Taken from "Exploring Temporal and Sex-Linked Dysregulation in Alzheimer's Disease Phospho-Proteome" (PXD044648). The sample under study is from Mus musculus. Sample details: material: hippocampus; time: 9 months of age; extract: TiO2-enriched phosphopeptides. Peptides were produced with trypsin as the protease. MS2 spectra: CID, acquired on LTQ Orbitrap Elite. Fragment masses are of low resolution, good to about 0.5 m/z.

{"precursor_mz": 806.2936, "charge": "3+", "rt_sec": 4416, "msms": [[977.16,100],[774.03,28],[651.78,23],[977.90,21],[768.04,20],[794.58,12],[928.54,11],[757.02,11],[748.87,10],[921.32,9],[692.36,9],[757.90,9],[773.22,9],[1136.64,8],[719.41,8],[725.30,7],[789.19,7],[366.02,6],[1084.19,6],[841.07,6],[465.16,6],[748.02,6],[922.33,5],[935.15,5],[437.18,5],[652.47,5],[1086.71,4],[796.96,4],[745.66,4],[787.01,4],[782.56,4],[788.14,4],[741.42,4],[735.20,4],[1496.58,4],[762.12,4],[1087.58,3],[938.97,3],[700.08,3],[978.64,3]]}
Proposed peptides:
1. EAS(+79.97)PESEDEEEALPC(+57.02)TDWEN	50%
2. EASPES(+79.97)EDEEEALPC(+57.02)TDWEN	10%
3. something else	40%
The site of the modification is ambiguous.
Annotated peaks for the leading candidate: 921.32 is y7, 465.16 is b4, 692.36 is b12^2, 1496.58 is b13, 748.87 is b13^2, 700.08 is b13-98^2, 437.18 is a4, 977.16 is y16^2 or b17-17^2, 774.03 is precursor-98^3, 922.33 is y7 isotope